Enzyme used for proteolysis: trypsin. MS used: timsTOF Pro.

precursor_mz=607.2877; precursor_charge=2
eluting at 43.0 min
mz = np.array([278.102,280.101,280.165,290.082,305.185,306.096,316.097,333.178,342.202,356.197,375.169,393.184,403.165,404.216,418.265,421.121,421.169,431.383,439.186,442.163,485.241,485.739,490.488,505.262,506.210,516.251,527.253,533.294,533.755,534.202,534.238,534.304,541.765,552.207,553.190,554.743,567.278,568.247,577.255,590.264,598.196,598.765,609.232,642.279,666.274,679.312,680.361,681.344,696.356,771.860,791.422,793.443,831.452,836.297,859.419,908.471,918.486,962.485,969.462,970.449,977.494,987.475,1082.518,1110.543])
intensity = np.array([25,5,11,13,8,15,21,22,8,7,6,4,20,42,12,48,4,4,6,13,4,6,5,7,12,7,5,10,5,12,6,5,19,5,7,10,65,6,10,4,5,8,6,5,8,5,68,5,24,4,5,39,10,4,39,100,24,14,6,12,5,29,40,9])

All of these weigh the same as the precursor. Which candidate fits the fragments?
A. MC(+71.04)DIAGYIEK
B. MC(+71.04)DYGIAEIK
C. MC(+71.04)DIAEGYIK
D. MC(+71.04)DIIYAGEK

Final answer: D, MC(+71.04)DIIYAGEK.

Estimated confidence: 99%
Fragment assignments: 278.102 a2; 290.082 internal C(+71.04)D; 306.096 b2; 333.178 y3; 342.202 internal DII; 403.165 internal C(+71.04)DI; 404.216 y4; 421.121 b3; 421.169 internal YAGE; 505.262 internal DIIY; 506.210 a4; 516.251 internal C(+71.04)DII; 534.202 b4; 541.765 y9²⁺; 567.278 y5; 598.765 p-NH3²⁺; 680.361 y6; 793.443 y7; 908.471 y8; 1082.518 y9